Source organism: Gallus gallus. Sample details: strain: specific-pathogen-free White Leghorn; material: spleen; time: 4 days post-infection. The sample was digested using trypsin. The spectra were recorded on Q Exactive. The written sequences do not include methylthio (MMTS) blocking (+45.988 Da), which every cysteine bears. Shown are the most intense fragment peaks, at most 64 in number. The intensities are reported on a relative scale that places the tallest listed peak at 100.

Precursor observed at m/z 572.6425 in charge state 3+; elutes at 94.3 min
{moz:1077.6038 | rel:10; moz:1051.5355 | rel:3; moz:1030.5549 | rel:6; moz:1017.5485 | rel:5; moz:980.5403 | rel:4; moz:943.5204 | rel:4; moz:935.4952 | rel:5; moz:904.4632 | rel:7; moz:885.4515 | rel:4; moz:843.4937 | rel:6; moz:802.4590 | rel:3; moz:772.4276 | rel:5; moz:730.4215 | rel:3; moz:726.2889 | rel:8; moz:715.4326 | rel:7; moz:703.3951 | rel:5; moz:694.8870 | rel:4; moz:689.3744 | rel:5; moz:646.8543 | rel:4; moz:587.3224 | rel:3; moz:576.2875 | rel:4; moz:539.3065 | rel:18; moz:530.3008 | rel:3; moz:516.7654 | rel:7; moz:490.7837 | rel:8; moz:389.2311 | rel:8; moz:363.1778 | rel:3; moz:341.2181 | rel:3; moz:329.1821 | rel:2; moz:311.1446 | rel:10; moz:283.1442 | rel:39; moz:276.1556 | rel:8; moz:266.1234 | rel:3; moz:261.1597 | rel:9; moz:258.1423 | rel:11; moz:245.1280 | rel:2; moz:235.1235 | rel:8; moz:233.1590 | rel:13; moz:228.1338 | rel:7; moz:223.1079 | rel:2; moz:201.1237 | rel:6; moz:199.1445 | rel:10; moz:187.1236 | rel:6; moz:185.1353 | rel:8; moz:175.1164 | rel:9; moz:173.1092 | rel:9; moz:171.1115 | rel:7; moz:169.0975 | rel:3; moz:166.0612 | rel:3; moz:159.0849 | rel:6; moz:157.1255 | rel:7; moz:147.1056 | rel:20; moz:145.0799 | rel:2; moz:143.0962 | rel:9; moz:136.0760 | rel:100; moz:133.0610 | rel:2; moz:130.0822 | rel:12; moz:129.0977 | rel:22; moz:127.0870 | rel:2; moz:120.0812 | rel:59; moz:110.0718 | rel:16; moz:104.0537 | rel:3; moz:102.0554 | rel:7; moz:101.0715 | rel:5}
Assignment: YFLNTPHQAAAILEK (0.99)
Molecular formula: C80H122N20O22
Precursor error: +0.8 ppm
Explained intensity: 58%
Protein match: Putative hydroxypyruvate isomerase (HYI, A0A8V0ZK35)
Protein positions: 160-174
Protein's organism: Gallus gallus
Order not fixed by the main ion series: Y1-F2, N4-T5, A9-L13, E14-K15
Fragment matches: 276.1556 (y(2)); 715.4326 (y(7)); 843.4937 (y(8)); 980.5403 (y(9)); 490.7837 (y(9)^2); 1077.6038 (y(10)); 539.3065 (y(10)^2); 646.8543 (y(12)^2); 703.3951 (y(13)^2); 311.1446 (b(2)); 258.1423 (y(2)-H2O); 530.3008 (y(10)-H2O^2); 694.8870 (y(13)-NH3^2); 283.1442 (a(2)); 228.1338 (int(LN)); 261.1597 (int(FL)); 266.1234 (int(HQ)); 329.1821 (int(LNT)); 363.1778 (int(PHQ)); 576.2875 (int(PHQAAA)); 101.0715 (imm(Q)); 102.0554 (imm(E)); 110.0718 (imm(H)); 120.0812 (imm(F)); 136.0760 (imm(Y))